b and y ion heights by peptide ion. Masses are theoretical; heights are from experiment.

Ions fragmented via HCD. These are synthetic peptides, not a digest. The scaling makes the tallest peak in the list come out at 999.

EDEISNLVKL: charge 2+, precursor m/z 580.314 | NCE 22
132.10;150 y1
245.08;140 b2
260.20;929 y2
359.27;190 y3
374.12;210 b3
393.76;40 y7++
458.28;20 y8++
472.35;110 y4
487.20;80 b4
514.77;50 b9++
574.24;20 b5
586.39;170 y5
673.42;999 y6
688.28;20 b6
786.51;280 y7
801.36;90 b7
900.43;240 b8
915.55;210 y8
1028.53;30 b9
1030.58;40 y9

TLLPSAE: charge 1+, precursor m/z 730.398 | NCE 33
148.06;70 y1
215.14;240 b2
219.10;110 y2
306.13;100 y3
328.22;40 b3
403.18;999 y4
516.27;110 y5

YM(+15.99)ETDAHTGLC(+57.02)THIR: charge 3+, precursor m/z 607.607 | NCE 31
175.12;649 y1
288.20;140 y2
311.11;380 b2
425.26;130 y3
440.15;80 b3
479.25;160 y8++
526.31;160 y4
547.78;290 y9++
583.30;360 y10++
640.81;140 y11++
686.34;400 y5
691.34;440 y12++
755.86;999 y13++
799.42;180 y6
829.37;569 y14++
856.45;749 y7
957.49;869 y8
1094.55;160 y9
1165.59;50 y10

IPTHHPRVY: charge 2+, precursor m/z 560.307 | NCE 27
211.14;60 b2
312.19;30 b3
404.71;130 y6++
420.24;20 b7++
449.25;110 b4
455.24;160 y7++
469.77;70 b8++
503.76;999 y8++
534.30;320 y4
586.31;150 b5
671.36;300 y5
808.42;80 y6
909.47;180 y7
1006.52;60 y8

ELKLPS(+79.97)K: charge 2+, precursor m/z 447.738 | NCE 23
147.11;629 y1
243.13;999 b2
371.23;360 b3
411.16;270 y3
484.31;749 b4
524.25;240 y4
652.34;729 y5